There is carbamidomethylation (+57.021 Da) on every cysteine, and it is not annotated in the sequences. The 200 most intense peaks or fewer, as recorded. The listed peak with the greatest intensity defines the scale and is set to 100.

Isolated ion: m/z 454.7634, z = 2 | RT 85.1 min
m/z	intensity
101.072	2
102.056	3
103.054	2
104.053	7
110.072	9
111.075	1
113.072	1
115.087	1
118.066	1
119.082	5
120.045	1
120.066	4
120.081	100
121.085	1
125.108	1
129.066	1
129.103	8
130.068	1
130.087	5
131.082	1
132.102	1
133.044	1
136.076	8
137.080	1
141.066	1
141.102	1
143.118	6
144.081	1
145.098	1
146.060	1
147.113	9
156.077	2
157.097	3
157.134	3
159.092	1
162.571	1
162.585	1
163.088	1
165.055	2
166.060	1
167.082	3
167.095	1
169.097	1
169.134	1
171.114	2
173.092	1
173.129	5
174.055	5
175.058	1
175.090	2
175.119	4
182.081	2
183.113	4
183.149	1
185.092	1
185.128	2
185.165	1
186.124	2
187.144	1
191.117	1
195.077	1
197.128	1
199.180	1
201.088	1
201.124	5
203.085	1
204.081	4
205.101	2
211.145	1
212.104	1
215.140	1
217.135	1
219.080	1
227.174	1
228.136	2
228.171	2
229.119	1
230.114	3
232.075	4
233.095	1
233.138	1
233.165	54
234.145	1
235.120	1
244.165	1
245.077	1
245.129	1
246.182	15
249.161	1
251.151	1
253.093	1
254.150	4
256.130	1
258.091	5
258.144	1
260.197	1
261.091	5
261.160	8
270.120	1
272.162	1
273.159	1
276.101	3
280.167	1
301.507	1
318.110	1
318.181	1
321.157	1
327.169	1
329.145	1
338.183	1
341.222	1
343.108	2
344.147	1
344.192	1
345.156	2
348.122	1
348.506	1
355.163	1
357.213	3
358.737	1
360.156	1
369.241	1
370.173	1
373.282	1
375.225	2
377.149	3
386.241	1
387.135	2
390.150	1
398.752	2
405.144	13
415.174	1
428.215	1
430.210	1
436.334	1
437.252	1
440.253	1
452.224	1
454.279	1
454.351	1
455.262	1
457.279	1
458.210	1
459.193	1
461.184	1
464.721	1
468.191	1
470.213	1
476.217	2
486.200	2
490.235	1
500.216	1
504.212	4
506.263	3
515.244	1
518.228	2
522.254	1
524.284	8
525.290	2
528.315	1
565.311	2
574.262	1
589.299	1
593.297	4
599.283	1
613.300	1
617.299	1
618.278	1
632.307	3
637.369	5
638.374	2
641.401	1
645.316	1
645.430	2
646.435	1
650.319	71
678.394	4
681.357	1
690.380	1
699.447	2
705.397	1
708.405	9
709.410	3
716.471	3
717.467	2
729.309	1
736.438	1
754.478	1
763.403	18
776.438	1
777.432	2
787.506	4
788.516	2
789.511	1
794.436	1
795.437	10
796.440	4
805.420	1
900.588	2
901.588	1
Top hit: LSALSVYR (probable)
Mods: none
Mass error: -0.5 ppm
Share of listed intensity explained: 13%
Protein's organism: Gallus gallus
Observed mass: 907.512 Da
Assignments: y1 175.119, y2 338.183, y3 437.252, y4 524.284, y5 637.369, y6 708.405, y7 795.437, b2 201.124, b3 272.162, y2-NH3 321.157, y7-H2O 777.432, b2-H2O 183.113, b3-H2O 254.150, a2 173.129, a3 244.165, immonium Y 136.076, immonium Y iso1 137.080, y4 iso1 525.290, y5 iso1 638.374, y6 iso1 709.410, y7 iso1 796.440

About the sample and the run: Conditions of this sample: organism: Gallus gallus; fraction: high-pH fraction 7. enzyme=trypsin. MS/MS on Q Exactive, fragmentation by HCD.